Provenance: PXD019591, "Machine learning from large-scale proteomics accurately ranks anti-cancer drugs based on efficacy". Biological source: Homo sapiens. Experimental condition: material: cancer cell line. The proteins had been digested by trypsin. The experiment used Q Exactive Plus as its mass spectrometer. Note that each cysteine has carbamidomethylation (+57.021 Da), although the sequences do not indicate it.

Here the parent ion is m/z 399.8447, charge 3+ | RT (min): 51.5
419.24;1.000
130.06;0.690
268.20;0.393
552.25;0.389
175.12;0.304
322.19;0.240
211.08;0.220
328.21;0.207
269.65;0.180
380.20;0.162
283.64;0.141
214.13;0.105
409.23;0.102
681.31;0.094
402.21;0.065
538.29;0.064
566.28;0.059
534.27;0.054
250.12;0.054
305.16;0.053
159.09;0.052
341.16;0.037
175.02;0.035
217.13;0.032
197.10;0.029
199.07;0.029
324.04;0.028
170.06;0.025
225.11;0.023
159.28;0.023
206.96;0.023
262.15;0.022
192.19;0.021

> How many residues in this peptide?
Peptide length = 9 residues.

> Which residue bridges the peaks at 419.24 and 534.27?
A difference of 115.03 is observed; it matches aspartate (D), residue mass 115.03.

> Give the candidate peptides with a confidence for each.
1) RGPS(+79.97)WDPFR: very strong, 99%

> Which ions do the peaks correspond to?
159.09,imm. W
175.12,y1
197.10,b2-NH3
214.13,b2
283.64,b5-H3PO4^2
305.16,y2-NH3
322.19,y2
341.16,b6-H3PO4^2
380.20,b4-H3PO4
402.21,y3-NH3
419.24,y3
534.27,y4
566.28,b5-H3PO4
681.31,b6-H3PO4

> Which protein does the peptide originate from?
Heat shock protein beta-1 (HSPB1, P04792), residues 12 to 20.